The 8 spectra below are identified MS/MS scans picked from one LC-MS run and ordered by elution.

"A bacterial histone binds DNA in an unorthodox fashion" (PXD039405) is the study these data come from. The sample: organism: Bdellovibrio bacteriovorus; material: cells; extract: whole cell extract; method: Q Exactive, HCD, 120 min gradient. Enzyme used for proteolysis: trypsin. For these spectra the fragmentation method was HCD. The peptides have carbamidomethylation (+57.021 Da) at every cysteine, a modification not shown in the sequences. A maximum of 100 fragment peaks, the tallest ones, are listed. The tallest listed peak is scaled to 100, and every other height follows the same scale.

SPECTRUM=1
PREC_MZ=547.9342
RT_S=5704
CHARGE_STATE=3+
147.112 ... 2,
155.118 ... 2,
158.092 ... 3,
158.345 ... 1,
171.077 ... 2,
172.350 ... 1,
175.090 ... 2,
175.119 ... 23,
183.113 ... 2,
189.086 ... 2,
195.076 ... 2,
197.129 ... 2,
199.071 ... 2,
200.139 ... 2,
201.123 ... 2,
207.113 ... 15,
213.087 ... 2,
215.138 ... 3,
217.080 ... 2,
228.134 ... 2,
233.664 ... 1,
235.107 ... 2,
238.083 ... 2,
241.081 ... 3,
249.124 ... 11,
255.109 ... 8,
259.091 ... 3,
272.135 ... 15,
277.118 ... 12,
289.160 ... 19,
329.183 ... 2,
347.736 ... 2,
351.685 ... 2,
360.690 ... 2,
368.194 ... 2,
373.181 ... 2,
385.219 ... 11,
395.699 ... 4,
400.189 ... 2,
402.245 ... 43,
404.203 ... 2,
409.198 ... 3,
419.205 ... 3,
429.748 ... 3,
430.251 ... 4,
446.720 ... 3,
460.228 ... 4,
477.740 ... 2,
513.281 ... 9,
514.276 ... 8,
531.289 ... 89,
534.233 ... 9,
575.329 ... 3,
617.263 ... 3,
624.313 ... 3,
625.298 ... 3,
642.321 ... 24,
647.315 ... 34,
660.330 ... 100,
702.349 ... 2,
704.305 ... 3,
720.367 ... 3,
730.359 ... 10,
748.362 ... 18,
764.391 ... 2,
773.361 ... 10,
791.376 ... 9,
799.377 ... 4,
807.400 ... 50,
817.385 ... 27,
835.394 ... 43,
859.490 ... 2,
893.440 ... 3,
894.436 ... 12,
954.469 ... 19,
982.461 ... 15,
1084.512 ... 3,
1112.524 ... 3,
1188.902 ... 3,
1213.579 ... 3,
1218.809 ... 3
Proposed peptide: LDRFDTSFEELNR (confidence 99%)
Error: +0.8 ppm
Backbone bonds with an ion: 9 of 12
Observed mass: 1640.781 Da
Ion assignments:
y_1-NH3 158.092
int(TS-H2O) 171.077
y_1 175.119
int(TS) 189.086
int(DT-H2O) 199.071
int(LN-CO) 200.139
a_2 201.123
int(SF-CO) 207.113
int(DT) 217.080
int(LN) 228.134
int(SF) 235.107
int(EE-H2O) 241.081
int(FE-CO) 249.124
int(EE) 259.091
y_2-NH3 272.135
int(FE) 277.118
y_2 289.160
b_3-NH3 368.194
b_3 385.219
y_3 402.245
y_6^2 404.203
b_7-H2O^2 409.198
int(DRF) 419.205
y_4-H2O 513.281
b_4-H2O 514.276
y_4 531.289
int(DRFD) 534.233
y_5-H2O 642.321
b_5 647.315
y_5 660.330
a_6 720.367
b_6 748.362
y_6 807.400
b_7-H2O 817.385
b_7 835.394
y_7 894.436
a_8 954.469
b_8 982.461

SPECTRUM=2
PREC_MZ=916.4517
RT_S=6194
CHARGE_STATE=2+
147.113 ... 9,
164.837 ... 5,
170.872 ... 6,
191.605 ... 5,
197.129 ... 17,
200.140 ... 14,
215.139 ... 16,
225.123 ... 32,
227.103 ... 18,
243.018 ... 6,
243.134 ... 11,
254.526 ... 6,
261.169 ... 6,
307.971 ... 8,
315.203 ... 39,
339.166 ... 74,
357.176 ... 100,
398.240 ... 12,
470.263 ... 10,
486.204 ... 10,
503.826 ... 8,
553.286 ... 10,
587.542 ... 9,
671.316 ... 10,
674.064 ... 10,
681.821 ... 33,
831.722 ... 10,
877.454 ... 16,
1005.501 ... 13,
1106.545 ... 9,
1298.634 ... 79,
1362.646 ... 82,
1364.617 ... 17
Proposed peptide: EINLPEMQAGSSIM(ox)PAK (confidence 90%)
Error: +1.8 ppm
Backbone bonds with an ion: 7 of 16
Observed mass: 1830.889 Da
Ion assignments:
y_1 147.113
y_2-H2O 200.140
a_2 215.139
b_2-H2O 225.123
int(PE) 227.103
b_2 243.134
y_3 315.203
b_3-H2O 339.166
b_3 357.176
y_4-CH4SO 398.240
b_4 470.263
int(PEMQ) 486.204
y_13^2 681.821
y_9 877.454
y_10 1005.501
y_13 1362.646

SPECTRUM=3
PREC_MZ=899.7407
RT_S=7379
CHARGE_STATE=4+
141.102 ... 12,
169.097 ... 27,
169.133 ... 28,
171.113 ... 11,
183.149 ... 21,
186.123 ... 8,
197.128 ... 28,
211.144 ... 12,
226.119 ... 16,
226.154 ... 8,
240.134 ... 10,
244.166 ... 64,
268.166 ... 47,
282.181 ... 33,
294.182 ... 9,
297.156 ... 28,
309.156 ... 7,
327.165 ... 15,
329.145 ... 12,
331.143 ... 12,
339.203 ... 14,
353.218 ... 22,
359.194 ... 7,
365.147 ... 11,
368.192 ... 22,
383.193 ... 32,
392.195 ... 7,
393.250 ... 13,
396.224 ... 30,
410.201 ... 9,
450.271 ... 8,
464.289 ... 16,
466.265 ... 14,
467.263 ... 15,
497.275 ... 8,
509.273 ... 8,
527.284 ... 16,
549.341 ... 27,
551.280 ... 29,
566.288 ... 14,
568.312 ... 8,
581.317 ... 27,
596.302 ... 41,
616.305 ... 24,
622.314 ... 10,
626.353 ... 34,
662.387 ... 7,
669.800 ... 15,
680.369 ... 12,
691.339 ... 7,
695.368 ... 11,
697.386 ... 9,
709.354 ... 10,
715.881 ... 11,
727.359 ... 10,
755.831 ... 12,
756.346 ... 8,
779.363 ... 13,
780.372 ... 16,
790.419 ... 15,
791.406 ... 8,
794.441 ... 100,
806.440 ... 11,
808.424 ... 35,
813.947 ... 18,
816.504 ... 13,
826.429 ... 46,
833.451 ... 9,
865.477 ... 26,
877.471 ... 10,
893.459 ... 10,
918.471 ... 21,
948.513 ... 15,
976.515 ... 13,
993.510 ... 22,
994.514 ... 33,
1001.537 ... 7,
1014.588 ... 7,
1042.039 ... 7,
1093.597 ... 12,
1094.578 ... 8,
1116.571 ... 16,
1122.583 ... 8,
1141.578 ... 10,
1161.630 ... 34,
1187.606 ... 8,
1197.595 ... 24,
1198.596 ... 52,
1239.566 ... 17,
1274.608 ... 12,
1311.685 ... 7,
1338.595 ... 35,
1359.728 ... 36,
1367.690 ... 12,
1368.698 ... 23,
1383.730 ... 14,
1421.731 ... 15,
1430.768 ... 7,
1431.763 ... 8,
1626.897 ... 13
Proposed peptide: EVAPQTTVPAVQAEPIAAPVPVAPTPAQAPAPAVDPK (confidence 90%)
Error: +1.1 ppm
Backbone bonds with an ion: 16 of 36
Observed mass: 3594.934 Da
Ion assignments:
y_2-H2O 226.154
int(AAP) 240.134
y_2 244.166
int(VAP) 268.166
int(PIA) 282.181
int(PVP) 294.182
int(APQ) 297.156
int(PQT-H2O) 309.156
int(PQT) 327.165
int(QAE) 329.145
int(AAPV) 339.203
int(PIAA) 353.218
y_3 359.194
int(PAQA) 368.192
int(PAVD) 383.193
int(PVPV) 393.250
int(VAPQ) 396.224
int(PIAAP) 450.271
int(PVPVA) 464.289
int(PVAPT) 466.265
int(PAVQA) 467.263
y_10^2 497.275
int(PQTTV) 527.284
int(PIAAPV) 549.341
int(PAPAVD) 551.280
y_12^2 581.317
int(PAVQAE) 596.302
y_6 626.353
y_14^2 680.369
y_7 697.386
b_7-H2O 709.354
y_15^2 715.881
b_7 727.359
y_8 794.441
b_8-H2O 808.424
y_17^2 813.947
b_8 826.429
y_9 865.477
b_10-H2O 976.515
b_10 994.514
b_11 1093.597
y_12 1161.630
y_14 1359.728
b_14 1421.731
y_15 1430.768
y_15 13C 1431.763
y_17 1626.897
Likely interfering peptide: LGCVGIGFTIYPGSAER (2+, m/z 898.95): b_2 171.113, b_3 331.143, y_6 616.305, y_7 779.363, y_11 1197.595, y_13 1367.690

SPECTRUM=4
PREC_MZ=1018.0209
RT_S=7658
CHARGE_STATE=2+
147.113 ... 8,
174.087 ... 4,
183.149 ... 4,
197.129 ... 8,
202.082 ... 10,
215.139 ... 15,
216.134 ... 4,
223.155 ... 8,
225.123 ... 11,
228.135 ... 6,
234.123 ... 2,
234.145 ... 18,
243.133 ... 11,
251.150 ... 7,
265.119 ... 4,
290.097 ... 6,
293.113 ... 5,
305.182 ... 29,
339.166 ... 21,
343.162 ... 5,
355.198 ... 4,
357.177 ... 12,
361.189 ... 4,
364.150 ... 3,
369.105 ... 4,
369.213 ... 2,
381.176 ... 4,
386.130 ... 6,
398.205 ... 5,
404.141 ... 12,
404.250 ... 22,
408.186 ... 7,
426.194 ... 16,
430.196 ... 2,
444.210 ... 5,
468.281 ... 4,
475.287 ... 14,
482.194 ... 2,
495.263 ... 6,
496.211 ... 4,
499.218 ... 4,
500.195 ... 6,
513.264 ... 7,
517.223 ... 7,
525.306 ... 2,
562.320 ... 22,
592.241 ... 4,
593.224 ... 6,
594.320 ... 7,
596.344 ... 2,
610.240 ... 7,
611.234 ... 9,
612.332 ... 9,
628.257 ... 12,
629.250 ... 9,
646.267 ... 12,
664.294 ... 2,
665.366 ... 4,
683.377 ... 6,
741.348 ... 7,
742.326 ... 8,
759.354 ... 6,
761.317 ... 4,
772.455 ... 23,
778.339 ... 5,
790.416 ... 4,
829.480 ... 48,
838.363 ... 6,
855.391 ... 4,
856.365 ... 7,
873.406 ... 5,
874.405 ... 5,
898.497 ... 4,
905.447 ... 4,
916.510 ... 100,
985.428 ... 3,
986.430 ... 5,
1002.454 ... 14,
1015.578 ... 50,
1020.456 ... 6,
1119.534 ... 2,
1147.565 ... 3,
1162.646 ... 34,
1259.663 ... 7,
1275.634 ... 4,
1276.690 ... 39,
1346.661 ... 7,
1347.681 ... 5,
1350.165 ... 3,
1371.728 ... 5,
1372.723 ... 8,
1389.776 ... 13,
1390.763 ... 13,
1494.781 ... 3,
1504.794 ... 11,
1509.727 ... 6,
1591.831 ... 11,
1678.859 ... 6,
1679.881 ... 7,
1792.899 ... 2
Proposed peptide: ELNSSDLNFVSGPLSAVASK (confidence 99%)
Error: +0.1 ppm
Backbone bonds with an ion: 17 of 19
Observed mass: 2034.027 Da
Ion assignments:
y_1 147.113
int(NS-CO) 174.087
int(NS) 202.082
a_2 215.139
y_2-H2O 216.134
b_2-H2O 225.123
int(LN) 228.135
y_2 234.145
b_2 243.133
int(SSD) 290.097
y_3 305.182
b_3-H2O 339.166
int(DLN) 343.162
int(SGPL) 355.198
b_3 357.177
int(NFV) 361.189
int(PLSA) 369.213
int(NSSD) 404.141
y_4 404.250
b_4-H2O 426.194
int(SDLN) 430.196
b_4 444.210
int(PLSAV) 468.281
y_5 475.287
y_6 562.320
b_6-H2O 628.257
b_6 646.267
b_7-H2O 741.348
b_7-NH3 742.326
b_7 759.354
y_8 772.455
y_9 829.480
b_8-H2O 855.391
b_8-NH3 856.365
y_10-H2O 898.497
y_10 916.510
b_9-H2O 1002.454
y_11 1015.578
b_9 1020.456
b_10 1119.534
y_12 1162.646
y_13-NH3 1259.663
y_13 1276.690
y_14 1389.776
y_15 1504.794
y_16 1591.831
y_17 1678.859
y_18 1792.899
Likely interfering peptide: EYAYYAQEIDWTNLTR (2+, m/z 1018.47): b_2 293.113, b_3 364.150, b_6 761.317, y_6 790.416, y_7 905.447, y_10 1275.634, y_11 1346.661, y_12 1509.727

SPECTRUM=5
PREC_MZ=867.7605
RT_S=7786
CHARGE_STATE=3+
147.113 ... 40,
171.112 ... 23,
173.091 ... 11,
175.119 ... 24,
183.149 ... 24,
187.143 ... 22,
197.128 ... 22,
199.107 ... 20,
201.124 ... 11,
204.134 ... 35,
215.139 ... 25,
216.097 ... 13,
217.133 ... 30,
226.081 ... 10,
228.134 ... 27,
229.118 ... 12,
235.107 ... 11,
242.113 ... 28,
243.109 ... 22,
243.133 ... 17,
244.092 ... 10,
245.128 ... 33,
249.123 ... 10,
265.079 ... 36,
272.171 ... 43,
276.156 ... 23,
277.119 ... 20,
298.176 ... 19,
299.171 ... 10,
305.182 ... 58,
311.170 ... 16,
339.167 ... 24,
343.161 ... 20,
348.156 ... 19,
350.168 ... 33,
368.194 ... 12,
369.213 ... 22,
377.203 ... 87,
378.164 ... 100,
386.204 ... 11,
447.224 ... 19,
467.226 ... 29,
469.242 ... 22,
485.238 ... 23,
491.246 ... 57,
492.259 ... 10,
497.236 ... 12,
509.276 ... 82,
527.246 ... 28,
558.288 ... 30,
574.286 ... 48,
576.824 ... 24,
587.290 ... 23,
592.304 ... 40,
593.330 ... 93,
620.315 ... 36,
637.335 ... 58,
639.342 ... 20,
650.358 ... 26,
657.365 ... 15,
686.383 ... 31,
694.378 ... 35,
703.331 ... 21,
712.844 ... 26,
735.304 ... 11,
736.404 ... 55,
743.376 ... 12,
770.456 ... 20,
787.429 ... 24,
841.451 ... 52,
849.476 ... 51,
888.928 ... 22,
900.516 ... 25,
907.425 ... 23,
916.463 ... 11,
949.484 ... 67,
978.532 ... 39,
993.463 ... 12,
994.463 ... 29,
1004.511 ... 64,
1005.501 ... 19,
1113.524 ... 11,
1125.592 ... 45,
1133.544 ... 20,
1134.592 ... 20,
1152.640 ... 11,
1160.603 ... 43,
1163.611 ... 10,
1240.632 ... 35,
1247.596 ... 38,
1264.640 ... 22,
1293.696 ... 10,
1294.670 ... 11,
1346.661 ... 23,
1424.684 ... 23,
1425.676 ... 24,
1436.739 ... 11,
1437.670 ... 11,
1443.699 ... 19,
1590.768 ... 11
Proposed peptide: QNLEPLDNSPFVNEYFTPSYVK (confidence 90%)
Error: +6.2 ppm
Backbone bonds with an ion: 10 of 21
Observed mass: 2600.260 Da
Ion assignments:
y_1 147.113
b_2-NH3 226.081
b_2 243.109
b_3-NH3 339.167
b_4-H2O 467.226
b_4 485.238
y_5 593.330
y_6 694.378
y_7 841.451
b_8-NH3 907.425
b_9-H2O 993.463
y_8 1004.511
y_9 1133.544
y_10 1247.596
y_11 1346.661

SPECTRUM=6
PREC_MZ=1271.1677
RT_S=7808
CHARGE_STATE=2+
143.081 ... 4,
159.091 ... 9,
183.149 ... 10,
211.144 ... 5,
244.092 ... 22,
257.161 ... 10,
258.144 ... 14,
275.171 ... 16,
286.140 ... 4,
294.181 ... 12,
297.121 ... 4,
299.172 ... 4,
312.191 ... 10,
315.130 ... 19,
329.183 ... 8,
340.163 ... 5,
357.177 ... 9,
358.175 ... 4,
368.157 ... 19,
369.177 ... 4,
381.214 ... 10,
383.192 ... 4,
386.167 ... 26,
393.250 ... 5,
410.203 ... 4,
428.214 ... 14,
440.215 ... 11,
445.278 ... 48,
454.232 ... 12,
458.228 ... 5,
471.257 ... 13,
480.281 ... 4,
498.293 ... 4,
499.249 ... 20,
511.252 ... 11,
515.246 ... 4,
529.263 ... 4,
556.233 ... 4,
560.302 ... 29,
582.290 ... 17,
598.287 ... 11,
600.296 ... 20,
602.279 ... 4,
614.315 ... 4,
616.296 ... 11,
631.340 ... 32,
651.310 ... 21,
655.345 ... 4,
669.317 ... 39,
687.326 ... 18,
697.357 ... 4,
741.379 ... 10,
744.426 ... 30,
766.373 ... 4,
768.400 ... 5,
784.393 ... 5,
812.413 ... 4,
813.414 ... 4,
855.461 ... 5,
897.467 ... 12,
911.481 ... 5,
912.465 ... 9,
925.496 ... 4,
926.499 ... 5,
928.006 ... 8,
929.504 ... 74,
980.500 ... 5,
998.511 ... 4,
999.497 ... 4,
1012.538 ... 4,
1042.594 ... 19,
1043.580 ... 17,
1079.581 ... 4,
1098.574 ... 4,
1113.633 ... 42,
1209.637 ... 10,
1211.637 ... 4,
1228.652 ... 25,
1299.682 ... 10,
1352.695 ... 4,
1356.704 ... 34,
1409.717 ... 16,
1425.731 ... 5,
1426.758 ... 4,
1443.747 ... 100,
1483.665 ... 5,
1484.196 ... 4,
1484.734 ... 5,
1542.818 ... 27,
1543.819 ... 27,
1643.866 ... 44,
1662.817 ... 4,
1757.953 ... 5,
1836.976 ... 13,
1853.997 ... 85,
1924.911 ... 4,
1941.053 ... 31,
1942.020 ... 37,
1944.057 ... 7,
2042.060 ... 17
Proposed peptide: AAAGDLTSPITVSGADAIGQLADGIQK as its M+1 isotope (confidence 90%)
Backbone bonds with an ion: 20 of 26
Observed mass: 2540.321 Da (M+1 peak)
Ion assignments:
b_2 143.081
int(PI-CO) 183.149
int(PI) 211.144
int(AGD) 244.092
y_2-H2O 257.161
y_2-NH3 258.144
y_2 275.171
int(GDL) 286.140
int(PIT-H2O) 294.181
int(IGQ) 299.172
int(PIT) 312.191
int(AAGD) 315.130
int(AGDL) 357.177
b_5-H2O 368.157
b_5 386.167
int(QLAD) 428.214
y_4 445.278
a_6 471.257
int(PITVS) 498.293
b_6 499.249
y_5 560.302
b_7-H2O 582.290
b_7 600.296
y_6-NH3 614.315
y_6 631.340
b_8-H2O 669.317
b_8 687.326
y_7 744.426
b_9-H2O 766.373
b_9 784.393
y_17-H2O^2 813.414
y_8-NH3 855.461
b_10 897.467
y_9-H2O 911.481
y_9-NH3 912.465
y_9 929.504
b_11-H2O 980.500
b_11 998.511
y_21-H2O^2 1012.538
y_10 1042.594
b_12-H2O 1079.581
y_11 1113.633
y_12-NH3 1211.637
y_12 1228.652
y_13 1299.682
y_14 1356.704
y_15-H2O 1425.731
y_15 1443.747
y_16 1542.818
y_16 13C 1543.819
y_17 1643.866
y_19-NH3 1836.976
y_19 1853.997
y_20 1941.053
y_21 2042.060

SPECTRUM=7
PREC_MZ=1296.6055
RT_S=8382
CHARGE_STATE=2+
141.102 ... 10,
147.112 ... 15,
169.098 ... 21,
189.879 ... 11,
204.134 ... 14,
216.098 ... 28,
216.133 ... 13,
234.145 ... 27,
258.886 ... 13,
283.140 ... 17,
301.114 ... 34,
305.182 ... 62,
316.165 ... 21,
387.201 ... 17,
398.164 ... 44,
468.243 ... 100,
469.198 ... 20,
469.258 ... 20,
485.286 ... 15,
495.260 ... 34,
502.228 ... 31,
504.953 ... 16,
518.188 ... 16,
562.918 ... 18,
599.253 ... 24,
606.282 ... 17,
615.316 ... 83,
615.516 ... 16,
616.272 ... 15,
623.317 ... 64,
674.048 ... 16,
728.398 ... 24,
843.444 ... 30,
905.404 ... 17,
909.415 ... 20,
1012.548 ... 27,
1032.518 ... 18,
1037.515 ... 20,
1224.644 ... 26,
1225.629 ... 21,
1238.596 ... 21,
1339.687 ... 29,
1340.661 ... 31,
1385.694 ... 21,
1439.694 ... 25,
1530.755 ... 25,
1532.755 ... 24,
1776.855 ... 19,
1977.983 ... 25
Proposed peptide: DANPAFADLM(ox)FEQNGLNLFYASK (confidence 99%)
Error: -1.5 ppm
Backbone bonds with an ion: 12 of 22
Observed mass: 2591.196 Da
Ion assignments:
int(PA-CO) 141.102
y_1 147.112
int(PA) 169.098
y_2-H2O 216.133
y_2 234.145
int(ANP) 283.140
b_3 301.114
y_3 305.182
int(PAF) 316.165
int(PAFA) 387.201
b_4 398.164
y_4 468.243
b_5 469.198
int(LFYA) 495.260
int(PAFAD) 502.228
b_6-NH3 599.253
y_5 615.316
b_6 616.272
y_6 728.398
y_9 1012.548
y_13 1530.755

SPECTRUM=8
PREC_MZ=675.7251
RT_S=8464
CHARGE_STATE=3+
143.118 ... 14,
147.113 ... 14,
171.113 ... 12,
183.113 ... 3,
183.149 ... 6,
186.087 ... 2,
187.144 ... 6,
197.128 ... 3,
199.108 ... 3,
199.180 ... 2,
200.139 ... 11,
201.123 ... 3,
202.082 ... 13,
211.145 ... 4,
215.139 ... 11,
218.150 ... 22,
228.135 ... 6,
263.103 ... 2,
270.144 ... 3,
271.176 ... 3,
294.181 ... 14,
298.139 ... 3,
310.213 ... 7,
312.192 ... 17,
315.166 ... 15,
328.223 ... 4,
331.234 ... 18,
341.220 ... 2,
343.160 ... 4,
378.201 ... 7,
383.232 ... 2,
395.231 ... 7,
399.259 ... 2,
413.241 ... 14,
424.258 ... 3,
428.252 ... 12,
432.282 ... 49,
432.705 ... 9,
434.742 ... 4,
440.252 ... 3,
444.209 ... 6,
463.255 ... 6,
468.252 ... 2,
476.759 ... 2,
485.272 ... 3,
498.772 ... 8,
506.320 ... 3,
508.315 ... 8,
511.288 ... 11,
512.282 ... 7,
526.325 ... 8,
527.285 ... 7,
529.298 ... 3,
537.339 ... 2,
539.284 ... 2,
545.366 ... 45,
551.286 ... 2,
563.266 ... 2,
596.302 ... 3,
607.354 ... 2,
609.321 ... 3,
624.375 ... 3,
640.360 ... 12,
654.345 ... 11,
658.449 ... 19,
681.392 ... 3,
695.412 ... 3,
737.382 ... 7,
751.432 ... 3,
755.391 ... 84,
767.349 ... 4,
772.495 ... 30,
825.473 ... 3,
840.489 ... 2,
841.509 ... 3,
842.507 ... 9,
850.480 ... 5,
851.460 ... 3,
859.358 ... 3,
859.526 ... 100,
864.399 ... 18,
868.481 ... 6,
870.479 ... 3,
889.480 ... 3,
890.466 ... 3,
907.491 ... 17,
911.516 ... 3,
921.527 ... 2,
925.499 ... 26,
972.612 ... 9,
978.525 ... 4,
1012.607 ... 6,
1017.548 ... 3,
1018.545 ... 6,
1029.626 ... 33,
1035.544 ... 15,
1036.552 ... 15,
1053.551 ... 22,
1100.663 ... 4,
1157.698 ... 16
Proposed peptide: TPLTLNDLGAGLSNILTLAK (confidence 98%)
Error: +0.8 ppm
Backbone bonds with an ion: 18 of 19
Observed mass: 2024.153 Da
Ion assignments:
y_1 147.113
a_2 171.113
int(PL-CO) 183.149
int(GAG) 186.087
int(LT-CO) 187.144
int(LT-H2O) 197.128
b_2 199.108
y_2-H2O 200.139
y_2-NH3 201.123
int(SN) 202.082
int(PL) 211.145
int(LT) 215.139
y_2 218.150
int(LN) 228.135
b_3-H2O 294.181
int(LTL-H2O) 310.213
b_3 312.192
int(LSN) 315.166
int(LTL) 328.223
y_3 331.234
int(NIL) 341.220
int(LND) 343.160
b_4-H2O 395.231
int(LTLA) 399.259
b_4 413.241
int(LSNI) 428.252
y_4 432.282
int(TLND) 444.209
y_10-H2O^2 506.320
b_5-H2O 508.315
b_5 526.325
y_5 545.366
b_6 640.360
int(PLTLND) 654.345
y_6 658.449
b_7-H2O 737.382
b_7 755.391
y_7 772.495
y_8-H2O 841.509
y_8-NH3 842.507
b_8-H2O 850.480
b_8-NH3 851.460
y_8 859.526
b_8 868.481
b_9-H2O 907.491
b_9 925.499
y_9 972.612
b_10-H2O 978.525
y_10-NH3 1012.607
y_10 1029.626
b_11-H2O 1035.544
b_11-H2O 13C 1036.552
b_11 1053.551
y_11 1100.663
y_12 1157.698